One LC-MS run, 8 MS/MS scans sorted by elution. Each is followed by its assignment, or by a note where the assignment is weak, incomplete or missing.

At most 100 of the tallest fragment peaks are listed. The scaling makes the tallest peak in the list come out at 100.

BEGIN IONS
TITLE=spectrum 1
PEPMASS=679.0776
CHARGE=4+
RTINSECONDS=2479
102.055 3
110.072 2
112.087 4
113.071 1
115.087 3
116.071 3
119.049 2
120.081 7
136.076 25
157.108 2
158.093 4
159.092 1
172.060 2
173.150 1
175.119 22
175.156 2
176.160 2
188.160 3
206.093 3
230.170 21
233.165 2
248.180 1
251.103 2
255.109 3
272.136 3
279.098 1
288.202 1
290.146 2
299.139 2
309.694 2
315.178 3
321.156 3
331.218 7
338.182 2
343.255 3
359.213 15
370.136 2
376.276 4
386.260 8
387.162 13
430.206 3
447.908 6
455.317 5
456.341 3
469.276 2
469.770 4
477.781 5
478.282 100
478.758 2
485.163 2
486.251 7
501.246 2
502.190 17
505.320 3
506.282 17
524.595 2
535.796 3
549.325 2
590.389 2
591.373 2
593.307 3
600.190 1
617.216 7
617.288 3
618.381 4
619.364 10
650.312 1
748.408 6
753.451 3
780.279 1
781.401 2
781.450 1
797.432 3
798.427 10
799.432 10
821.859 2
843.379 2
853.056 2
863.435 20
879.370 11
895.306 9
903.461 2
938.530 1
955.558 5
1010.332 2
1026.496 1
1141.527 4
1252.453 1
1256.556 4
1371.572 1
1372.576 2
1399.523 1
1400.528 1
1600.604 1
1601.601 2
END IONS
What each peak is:
478.28 y5^2
136.08 imm Y
175.12 y1
230.17 whole tag
863.44 b5
502.19 int. DDDR
506.28 b2
359.21 b1
387.16 int. DDR
879.37 b12^2
619.36 b3
120.08 imm F
331.22 a1
486.25 y9^3
748.41 b4
447.91 y8^3
955.56 y5
455.32 int. PK[TMT6plex]
469.77 y5-17^2
618.38 int. PK[TMT6plex]Y
158.09 y1-17
1141.53 b7
1256.56 b8
112.09 imm R-17
272.14 int. DR
535.80 y6^2
617.29 y12^3
102.06 imm E
321.16 y2-17
593.31 y7^2
821.86 b11^2
524.60 y10^3
338.18 y2
251.10 int. DY-28
501.25 y3
157.11 y1-18
591.37 a3
1372.58 b9+i
781.45 int. PK[TMT6plex]YY
279.10 int. DY
1026.50 b6
1371.57 b9
938.53 y5-17
Proposed sequence: [TMT6plex]-EFLEDYDDDRDDPK[TMT6plex]YYR via the M+1 peak
Conf.: near certain, 99%
Molecular formula: C115[13C]8H176N26[15N]2O41

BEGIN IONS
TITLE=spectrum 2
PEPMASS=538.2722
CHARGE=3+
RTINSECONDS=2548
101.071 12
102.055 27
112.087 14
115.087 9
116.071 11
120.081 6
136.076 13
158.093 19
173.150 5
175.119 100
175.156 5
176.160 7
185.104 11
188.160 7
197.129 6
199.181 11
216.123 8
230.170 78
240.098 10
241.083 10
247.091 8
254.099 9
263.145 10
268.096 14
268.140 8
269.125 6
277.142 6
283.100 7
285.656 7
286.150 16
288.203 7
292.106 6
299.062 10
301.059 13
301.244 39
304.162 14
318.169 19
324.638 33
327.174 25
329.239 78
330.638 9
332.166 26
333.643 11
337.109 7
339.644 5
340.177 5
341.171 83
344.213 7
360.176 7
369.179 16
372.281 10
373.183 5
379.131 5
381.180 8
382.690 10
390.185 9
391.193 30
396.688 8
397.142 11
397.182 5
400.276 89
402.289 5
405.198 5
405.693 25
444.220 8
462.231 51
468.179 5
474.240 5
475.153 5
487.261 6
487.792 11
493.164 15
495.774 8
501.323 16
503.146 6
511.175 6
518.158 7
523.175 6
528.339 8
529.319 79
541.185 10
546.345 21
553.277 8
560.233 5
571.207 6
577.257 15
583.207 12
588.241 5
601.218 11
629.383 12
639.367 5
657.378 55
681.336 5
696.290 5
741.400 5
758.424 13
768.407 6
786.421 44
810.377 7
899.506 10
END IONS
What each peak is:
175.12 y1
400.28 b2
329.24 b1
230.17 whole tag
462.23 y4
301.24 a1
391.19 y3
102.06 imm E
158.09 y1-17
286.15 y2-18
577.26 y5
112.09 imm R-17
304.16 y2
101.07 imm Q
372.28 a2
444.22 y4-18
553.28 b3
810.38 b5
560.23 y5-17
681.34 b4
373.18 y3-18
Proposed sequence: [TMT6plex]-VAEQELLDASER + an aluminium ion in place of three protons (+23.958 Da) (site open)
Conf.: very likely, 90%

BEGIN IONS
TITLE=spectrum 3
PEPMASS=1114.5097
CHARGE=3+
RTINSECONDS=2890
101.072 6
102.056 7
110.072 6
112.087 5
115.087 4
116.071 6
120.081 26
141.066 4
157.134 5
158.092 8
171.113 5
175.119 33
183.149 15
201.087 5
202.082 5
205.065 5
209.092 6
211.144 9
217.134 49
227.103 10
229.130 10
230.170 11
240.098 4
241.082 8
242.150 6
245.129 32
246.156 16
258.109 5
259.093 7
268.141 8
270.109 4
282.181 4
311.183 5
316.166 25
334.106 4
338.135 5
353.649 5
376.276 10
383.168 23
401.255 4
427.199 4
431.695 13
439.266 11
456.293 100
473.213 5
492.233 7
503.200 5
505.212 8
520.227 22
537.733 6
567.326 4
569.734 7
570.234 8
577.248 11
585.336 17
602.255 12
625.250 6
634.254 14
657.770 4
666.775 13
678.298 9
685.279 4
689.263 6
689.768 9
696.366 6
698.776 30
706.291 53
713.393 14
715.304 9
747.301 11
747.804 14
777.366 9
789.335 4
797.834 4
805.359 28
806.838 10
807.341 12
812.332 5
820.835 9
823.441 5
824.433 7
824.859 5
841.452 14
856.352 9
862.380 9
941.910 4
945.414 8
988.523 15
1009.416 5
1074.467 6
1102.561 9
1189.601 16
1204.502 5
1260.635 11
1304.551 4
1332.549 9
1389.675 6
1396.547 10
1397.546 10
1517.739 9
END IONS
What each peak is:
456.29 y4
217.13 int. PF-28
175.12 y1
245.13 int. PF
698.78 b10^2
805.36 b5
120.08 imm F
316.17 int. PFA
585.34 y5
1189.60 y10
246.16 y2
183.15 int. PI-28
988.52 y8
841.45 y7
713.39 y6
634.25 b9^2
747.80 b11^2+i
431.70 b6^2
747.30 b11^2
1260.64 y11
230.17 whole tag
439.27 y4-17
1397.55 b10+i
227.10 int. EP
229.13 y2-17
1396.55 b10
1102.56 y9
689.77 b10-18^2
1517.74 y14
820.84 b12^2
862.38 b6
211.14 int. PI
856.35 b13^2
158.09 y1-17
505.21 b7^2
945.41 b7-64
241.08 int. EE-18
570.23 b8^2+i
569.73 b8^2
824.43 y7-17
259.09 int. EE
102.06 imm E
696.37 y6-17
110.07 imm H
209.09 int. EP-18
101.07 imm Q
1389.68 y12
625.25 b9-18^2
242.15 int. ALG
205.07 int. GM[Oxidation]
823.44 y7-18
258.11 int. QE
112.09 imm R-17
171.11 int. LG
1009.42 b7
201.09 int. AE
202.08 int. SN
567.33 y5-18
240.10 int. QE-18
282.18 int. PIA
334.11 int. GM[Oxidation]E
Proposed sequence: [TMT6plex]-DHGEVGM[Oxidation]EEEPFALGAEASNFQQEPIAR with a potassium ion in place of a proton (+37.956 Da) (unlocalised)
Conf.: very likely, 90%

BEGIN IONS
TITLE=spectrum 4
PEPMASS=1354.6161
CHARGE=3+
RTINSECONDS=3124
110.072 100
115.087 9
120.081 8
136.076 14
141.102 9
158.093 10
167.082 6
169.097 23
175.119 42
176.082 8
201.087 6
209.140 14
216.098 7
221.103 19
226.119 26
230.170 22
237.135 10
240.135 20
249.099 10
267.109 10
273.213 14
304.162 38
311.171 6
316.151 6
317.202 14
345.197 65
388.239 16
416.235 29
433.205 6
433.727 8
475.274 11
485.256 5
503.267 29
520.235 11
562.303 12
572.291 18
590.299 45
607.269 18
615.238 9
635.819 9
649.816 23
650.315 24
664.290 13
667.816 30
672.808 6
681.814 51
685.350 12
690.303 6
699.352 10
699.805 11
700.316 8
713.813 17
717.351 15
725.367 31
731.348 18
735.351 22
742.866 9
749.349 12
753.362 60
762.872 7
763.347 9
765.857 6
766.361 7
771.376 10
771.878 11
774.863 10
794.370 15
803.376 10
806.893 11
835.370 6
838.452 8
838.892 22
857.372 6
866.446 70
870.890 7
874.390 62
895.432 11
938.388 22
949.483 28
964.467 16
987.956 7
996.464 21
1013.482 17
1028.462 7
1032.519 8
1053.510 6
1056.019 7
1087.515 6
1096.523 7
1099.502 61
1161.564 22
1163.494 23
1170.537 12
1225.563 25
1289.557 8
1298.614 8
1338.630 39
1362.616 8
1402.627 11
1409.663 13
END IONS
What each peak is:
110.07 imm H
866.45 b6
345.20 b1
874.39 y8-64
1099.50 y10-64
753.36 b5
590.30 b4
175.12 y1
1338.63 y13-64
304.16 y2
725.37 a5
416.24 b2
503.27 b3
226.12 int. PQ
1225.56 y24^2
1163.49 y10
169.10 int. AP
230.17 whole tag
735.35 b5-18
938.39 y8
240.14 int. APA
607.27 y5
572.29 b4-18
713.81 b10^2
388.24 a2
317.20 a1
209.14 int. HV-28
136.08 imm Y
1409.66 y14-64
1170.54 y11-64
562.30 a4
1402.63 y13
520.24 y4
475.27 a3
237.14 int. HV
158.09 y1-17
267.11 int. EH
249.10 int. EH-18
141.10 int. AP-28
763.35 b11^2
120.08 imm F
1289.56 b9
838.45 a6
870.89 b14^2
216.10 int. SGA
1028.46 b17^2
690.30 y6-64
433.21 y3
835.37 b13^2
311.17 int. APAA
201.09 int. EA
316.15 int. LSD
485.26 b3-18
Proposed sequence: [TMT6plex]-DASSYLMM[Dioxidation]EHVSGALSDLSFGEAPAAPQPSM[Oxidation]SSEER
Conf.: toss-up, 55%
Other possibilities: [TMT6plex]-DASSYLM[Dioxidation]MEHVSGALSDLSFGEAPAAPQPSM[Oxidation]SSEER (long shot, 30%); anything else (long shot, 15%)
The site of the modification is ambiguous.

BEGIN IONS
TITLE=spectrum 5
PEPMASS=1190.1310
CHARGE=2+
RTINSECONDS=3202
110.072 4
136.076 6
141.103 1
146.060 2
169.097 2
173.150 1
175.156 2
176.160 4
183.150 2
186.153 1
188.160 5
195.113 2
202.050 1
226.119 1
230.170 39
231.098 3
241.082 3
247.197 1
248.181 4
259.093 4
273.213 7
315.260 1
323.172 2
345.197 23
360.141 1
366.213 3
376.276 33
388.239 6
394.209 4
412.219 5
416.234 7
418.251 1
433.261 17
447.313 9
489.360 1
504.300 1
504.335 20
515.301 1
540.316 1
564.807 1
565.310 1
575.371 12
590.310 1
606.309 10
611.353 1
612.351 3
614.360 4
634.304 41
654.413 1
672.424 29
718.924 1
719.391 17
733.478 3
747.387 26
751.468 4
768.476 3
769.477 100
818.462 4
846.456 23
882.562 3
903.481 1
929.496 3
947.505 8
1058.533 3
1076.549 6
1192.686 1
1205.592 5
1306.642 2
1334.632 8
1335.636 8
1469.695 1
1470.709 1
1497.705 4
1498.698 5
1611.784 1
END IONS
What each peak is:
769.48 y6
634.30 b3
230.17 whole tag
376.28 y1
672.42 y5
747.39 b4
345.20 b1
846.46 b5
504.34 y3
719.39 a4
575.37 y4
606.31 a3
447.31 y2
947.51 b6
1334.63 b9
1335.64 b9+i
416.23 b2
1076.55 b7
388.24 a2
136.08 imm Y
1205.59 b8
1498.70 b10+i
1497.71 b10
818.46 a5
259.09 int. EE
394.21 int. PPAGA
882.56 y7
241.08 int. EE-18
231.10 int. TE
929.50 b6-18
1058.53 b7-18
323.17 int. PPAG
169.10 int. PA
1306.64 a9
195.11 int. PP
226.12 int. PAG
1470.71 a10+i
141.10 int. PA-28
1469.70 a10
360.14 int. TEE
Proposed sequence: [TMT6plex]-DAW[Dioxidation]LVTEEEYIPPAGAK[TMT6plex]
Conf.: very likely, 90%
Molecular formula: C103[13C]8H169N21[15N]2O34

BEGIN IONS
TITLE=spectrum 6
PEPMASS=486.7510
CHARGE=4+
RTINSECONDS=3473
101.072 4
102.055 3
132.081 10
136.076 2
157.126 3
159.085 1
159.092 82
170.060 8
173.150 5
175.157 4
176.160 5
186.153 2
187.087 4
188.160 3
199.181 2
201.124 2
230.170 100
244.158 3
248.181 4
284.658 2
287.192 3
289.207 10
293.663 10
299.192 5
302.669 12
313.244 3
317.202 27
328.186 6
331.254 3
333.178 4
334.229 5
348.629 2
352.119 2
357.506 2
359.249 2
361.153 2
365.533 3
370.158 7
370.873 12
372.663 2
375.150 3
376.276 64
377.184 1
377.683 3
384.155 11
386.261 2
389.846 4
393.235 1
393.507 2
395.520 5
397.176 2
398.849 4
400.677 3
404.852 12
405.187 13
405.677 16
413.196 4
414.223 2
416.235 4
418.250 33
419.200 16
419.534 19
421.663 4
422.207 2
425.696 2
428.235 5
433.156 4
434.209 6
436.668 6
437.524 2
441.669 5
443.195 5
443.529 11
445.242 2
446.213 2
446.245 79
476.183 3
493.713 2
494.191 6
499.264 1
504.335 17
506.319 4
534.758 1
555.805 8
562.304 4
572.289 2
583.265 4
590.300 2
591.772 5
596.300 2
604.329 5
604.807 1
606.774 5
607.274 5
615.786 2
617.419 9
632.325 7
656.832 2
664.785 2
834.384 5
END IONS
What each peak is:
230.17 whole tag
159.09 imm W
446.25 b2
376.28 y1
418.25 a2
317.20 b1
504.34 y2
289.21 a1
617.42 y3
555.81 y7^2
632.33 b3
494.19 int. LLND[Cation:Ca]
434.21 y5-17^2
428.24 b2-18
604.33 a3
834.38 b5
101.07 imm Q
244.16 y2-17^2
102.06 imm E
359.25 y1-17
656.83 y9^2
604.81 y8-17^2
499.26 y6^2
377.18 y4-17^2
Proposed sequence: [TMT6plex]-SEWSDLLNDLQK[TMT6plex], carrying a calcium ion in place of two protons (+37.947 Da) at an undetermined site
Conf.: very likely, 90%

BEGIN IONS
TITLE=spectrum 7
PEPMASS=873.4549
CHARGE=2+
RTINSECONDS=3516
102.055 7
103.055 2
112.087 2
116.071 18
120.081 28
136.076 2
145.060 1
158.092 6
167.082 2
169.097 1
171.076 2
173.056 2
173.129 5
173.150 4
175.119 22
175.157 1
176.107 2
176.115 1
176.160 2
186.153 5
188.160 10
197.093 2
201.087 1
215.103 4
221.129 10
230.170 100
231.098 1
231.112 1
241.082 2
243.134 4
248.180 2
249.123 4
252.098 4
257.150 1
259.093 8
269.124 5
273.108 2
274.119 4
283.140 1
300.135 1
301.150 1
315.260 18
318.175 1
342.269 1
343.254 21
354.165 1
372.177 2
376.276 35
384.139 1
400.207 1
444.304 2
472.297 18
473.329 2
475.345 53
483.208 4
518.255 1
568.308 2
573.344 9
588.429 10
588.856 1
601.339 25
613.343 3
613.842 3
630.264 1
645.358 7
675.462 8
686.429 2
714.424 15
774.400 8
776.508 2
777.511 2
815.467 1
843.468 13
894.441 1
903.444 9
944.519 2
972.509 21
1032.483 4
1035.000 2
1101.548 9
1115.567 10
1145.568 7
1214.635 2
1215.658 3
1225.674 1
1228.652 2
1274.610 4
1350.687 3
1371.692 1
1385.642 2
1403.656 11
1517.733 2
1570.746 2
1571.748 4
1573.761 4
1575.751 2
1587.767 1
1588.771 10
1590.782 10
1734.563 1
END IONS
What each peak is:
230.17 whole tag
601.34 b3
175.12 y1
343.25 b1
972.51 b6
315.26 a1
472.30 b2
714.42 b4
843.47 b5
1403.66 y11
903.44 y7
1101.55 b7
573.34 a3
774.40 y6
102.06 imm E
1145.57 y9
645.36 y5
158.09 y1-17
1274.61 y10
1032.48 y8
1385.64 y11-18
444.30 a2
112.09 imm R-17
944.52 a6
686.43 a4
1214.64 b8
372.18 int. EEL
301.15 y2-17
815.47 a5
318.18 y2
354.17 int. EEL-18
Proposed sequence: [TMT6plex]-IEELEEEIE[Methyl]AE[Methyl]R
Conf.: long shot, 30%
Other possibilities: [TMT6plex]-IEELEEELE[Methyl]AE[Methyl]R (long shot, 30%); [TMT6plex]-IEELEEE[Methyl]IEAE[Methyl]R (long shot, 15%); anything else (long shot, 25%)

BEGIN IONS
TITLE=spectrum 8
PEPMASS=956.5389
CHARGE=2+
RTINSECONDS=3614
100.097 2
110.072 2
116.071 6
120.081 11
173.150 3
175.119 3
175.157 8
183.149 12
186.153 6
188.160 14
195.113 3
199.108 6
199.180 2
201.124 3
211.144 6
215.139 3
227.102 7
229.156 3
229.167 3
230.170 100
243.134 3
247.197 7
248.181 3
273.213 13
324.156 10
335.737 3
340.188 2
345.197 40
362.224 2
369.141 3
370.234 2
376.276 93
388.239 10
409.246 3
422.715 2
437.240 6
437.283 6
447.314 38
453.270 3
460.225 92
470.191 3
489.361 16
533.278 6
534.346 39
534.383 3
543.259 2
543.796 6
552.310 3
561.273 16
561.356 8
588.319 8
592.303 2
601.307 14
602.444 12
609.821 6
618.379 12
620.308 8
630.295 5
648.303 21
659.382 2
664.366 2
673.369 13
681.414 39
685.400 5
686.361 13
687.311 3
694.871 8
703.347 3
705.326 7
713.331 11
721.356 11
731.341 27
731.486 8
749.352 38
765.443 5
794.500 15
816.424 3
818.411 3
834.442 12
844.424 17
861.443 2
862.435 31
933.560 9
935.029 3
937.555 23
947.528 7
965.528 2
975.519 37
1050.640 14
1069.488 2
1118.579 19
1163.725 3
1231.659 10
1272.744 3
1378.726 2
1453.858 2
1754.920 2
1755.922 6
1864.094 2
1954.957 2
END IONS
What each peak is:
230.17 whole tag
376.28 y1
460.23 b2
345.20 b1
681.41 y4
534.35 y3
447.31 y2
749.35 b5
975.52 b7
862.44 b6
731.34 b5-18
937.56 y6
648.30 b4
1118.58 b8
844.42 b6-18
561.27 b3
794.50 y5
1050.64 y7
834.44 a6
721.36 a5
120.08 imm F
1231.66 b9
620.31 a4
947.53 prec-18^2
533.28 a3
630.30 b4-18
215.14 int. TI
1163.73 y8
543.26 b3-18
1378.73 b10
370.23 int. ILE[Methyl]
Proposed sequence: [TMT6plex]-DDTSTILE[Methyl]LFSAK[TMT6plex]
Conf.: very likely, 90%
Molecular formula: C80[13C]8H144N16[15N]2O28

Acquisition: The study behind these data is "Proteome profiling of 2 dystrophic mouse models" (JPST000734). The sample analysed here came from Mus musculus. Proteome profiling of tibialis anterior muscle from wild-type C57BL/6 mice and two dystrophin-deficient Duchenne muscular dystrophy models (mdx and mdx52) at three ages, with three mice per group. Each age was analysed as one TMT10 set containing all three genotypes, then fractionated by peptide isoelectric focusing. Peptides were generated by digestion with trypsin. The instrument was Q Exactive, and the fragmentation method was HCD.